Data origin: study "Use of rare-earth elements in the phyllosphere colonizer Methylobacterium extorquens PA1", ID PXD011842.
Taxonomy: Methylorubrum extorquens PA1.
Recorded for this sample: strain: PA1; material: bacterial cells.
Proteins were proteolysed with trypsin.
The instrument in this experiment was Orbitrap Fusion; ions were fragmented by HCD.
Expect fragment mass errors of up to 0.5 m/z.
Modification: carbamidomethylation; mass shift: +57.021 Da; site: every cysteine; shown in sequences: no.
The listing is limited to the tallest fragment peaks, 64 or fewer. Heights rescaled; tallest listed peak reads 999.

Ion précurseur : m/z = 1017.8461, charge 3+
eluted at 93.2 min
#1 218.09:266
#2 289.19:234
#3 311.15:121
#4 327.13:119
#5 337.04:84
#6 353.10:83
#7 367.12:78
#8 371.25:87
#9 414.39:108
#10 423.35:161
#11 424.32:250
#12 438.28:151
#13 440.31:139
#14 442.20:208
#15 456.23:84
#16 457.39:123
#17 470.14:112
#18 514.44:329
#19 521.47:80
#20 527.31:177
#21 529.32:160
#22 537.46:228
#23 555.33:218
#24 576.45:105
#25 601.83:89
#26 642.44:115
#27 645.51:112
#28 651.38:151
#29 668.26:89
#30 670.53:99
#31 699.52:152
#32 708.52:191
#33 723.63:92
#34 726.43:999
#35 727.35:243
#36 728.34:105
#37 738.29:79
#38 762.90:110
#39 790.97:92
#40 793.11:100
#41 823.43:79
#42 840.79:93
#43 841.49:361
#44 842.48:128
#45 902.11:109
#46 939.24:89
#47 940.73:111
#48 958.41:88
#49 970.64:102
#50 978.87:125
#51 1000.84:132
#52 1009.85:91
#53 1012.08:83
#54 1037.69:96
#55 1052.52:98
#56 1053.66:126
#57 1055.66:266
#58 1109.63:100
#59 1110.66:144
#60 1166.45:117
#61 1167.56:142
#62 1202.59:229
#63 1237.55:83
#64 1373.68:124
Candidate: LGLSLAPASEIGLGDEGVAVM(+15.99)DVDPDGPAAAK
Certainty: 0.50
Close rivals: LGLSLAPASELGLGDEGVAVM(+15.99)DVDPDGPAAAK (0.50)
Peak assignments (top candidate): {"y8": 726.43, "y9": 841.49, "y6": 514.44, "y2": 218.09, "y11": 1055.66, "y8 isotope": 727.35, "y3": 289.19, "y12": 1202.59, "b6-H2O": 537.46, "b6": 555.33, "y13^2+": 651.38, "y5-NH3": 440.31, "y21^2+": 1000.84, "y9 isotope": 842.48, "y5": 457.39, "y10": 940.73, "b12": 1109.63, "b11": 1052.52, "b18^2+": 840.79, "b17^2+": 790.97, "b8": 723.63, "y12^2+": 601.83, "b4": 371.25, "prec-H2O^3+": 1012.08, "y9-H2O": 823.43}